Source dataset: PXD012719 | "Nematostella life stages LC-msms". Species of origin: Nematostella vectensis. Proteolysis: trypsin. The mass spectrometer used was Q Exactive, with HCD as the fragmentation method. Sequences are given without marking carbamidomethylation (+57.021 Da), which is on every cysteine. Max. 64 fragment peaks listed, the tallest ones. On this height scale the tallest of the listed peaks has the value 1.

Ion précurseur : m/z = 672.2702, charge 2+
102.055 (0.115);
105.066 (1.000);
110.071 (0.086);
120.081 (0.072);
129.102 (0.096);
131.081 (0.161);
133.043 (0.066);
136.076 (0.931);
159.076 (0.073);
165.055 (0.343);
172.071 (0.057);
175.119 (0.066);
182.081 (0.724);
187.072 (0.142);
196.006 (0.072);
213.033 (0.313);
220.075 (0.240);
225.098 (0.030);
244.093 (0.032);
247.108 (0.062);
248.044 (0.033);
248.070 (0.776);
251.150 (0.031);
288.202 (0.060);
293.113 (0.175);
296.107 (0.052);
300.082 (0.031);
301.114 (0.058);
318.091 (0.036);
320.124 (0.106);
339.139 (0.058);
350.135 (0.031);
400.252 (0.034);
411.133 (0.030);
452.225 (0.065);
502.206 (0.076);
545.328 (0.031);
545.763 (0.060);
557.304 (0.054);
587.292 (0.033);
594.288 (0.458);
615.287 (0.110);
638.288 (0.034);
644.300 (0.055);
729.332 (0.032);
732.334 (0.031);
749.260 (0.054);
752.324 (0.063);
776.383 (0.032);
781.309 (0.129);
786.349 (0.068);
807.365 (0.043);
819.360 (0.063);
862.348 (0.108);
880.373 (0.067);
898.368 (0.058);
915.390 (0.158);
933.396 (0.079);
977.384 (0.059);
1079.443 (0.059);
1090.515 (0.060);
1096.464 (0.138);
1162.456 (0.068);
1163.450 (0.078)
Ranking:
  SCYNSHLNGEY 0.99
PTMs: only the fixed ones; Bond coverage: 7 of 10; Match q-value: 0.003; Source protein: Fibrinogen C-terminal domain-containing protein (NEMVEDRAFT_v1g214077, A7SLD8); Measured neutral mass: 1342.526 Da; Cleavage: one end was not made by the enzyme; Residues the ladder does not order: S1-C2, N8-E10
What each peak is:
y1+ 182.081
y6+ 732.334
y7+ 819.360
y8+ 933.396
y9+ 1096.464
b2+ 248.070
b3+ 411.133
b6+ 749.260
b7+ 862.348
b10+ 1162.456
y2-H2O+ 293.113
y3-H2O+ 350.135
y8-H2O+ 915.390
y9-NH3+ 1079.443
a2+ 220.075
internal GE-CO 159.076
internal NG 172.071
internal GE 187.072
internal SH 225.098
internal HL 251.150
internal NGE 301.114
internal NSH 339.139
internal NSHL 452.225
internal YNSH 502.206
imm(E) 102.055
imm(H) 110.071
imm(C(cam)) 133.043
imm(Y) 136.076
b10+ iso1 1163.450